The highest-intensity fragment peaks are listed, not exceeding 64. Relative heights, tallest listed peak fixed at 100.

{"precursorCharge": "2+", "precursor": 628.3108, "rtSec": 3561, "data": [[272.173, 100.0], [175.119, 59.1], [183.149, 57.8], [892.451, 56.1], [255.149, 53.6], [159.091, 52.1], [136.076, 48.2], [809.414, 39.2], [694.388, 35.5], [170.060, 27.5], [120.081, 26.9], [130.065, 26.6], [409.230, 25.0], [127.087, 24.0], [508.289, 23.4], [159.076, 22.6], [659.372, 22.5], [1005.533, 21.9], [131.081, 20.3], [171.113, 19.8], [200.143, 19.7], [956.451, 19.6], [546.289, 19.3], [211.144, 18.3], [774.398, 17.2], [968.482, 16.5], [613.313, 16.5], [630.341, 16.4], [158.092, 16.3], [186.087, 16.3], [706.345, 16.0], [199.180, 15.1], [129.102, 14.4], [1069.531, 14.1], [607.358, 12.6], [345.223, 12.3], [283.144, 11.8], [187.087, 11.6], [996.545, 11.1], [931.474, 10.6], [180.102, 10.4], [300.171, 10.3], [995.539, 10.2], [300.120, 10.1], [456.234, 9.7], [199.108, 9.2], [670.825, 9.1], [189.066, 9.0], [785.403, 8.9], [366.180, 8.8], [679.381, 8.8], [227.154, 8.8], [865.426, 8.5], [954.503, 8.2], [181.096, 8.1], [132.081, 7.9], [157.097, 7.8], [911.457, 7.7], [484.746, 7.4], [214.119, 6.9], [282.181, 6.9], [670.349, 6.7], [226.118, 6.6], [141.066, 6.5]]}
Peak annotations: 272.173 is a2 | 175.119 is y1 | 892.451 is y8-CH4SO | 159.091 is imm. W | 136.076 is imm. Y | 809.414 is y7 | 694.388 is y6 | 508.289 is y4 | 1005.533 is y9-CH4SO | 956.451 is y8 | 158.092 is y1-NH3 | 1069.531 is y9 | 607.358 is y5 | 345.223 is y3 | 300.171 is b2
Peptide call: WLM[Oxidation]DSVYAVR (prob. 0.99)
Modified residues: oxidation on M3
Molecular formula: C57H86N14O16S
Mass error: +0.3 ppm
Explained intensity: 41%
Protein: Uncharacterized protein (PTSG_06936, F2UF84)
Residues: 445-454
Species: Salpingoeca rosetta
Neutral mass: 1254.607 Da

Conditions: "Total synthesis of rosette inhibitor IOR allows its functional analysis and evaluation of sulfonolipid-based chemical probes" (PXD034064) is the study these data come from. The study examines the function and protein binding partners of the bacterial sulfonolipid IOR-1A, an inhibitor of rosette formation in the choanoflagellate Salpingoeca rosetta. Synthetic photoaffinity IOR probes were applied to live cells or lysates of S. rosetta and of the bacteria Algoriphagus machipongonensis and Echinicola pacifica. After UV crosslinking, probe-bound proteins were enriched and identified by chemical proteomics. Proteins were digested with trypsin.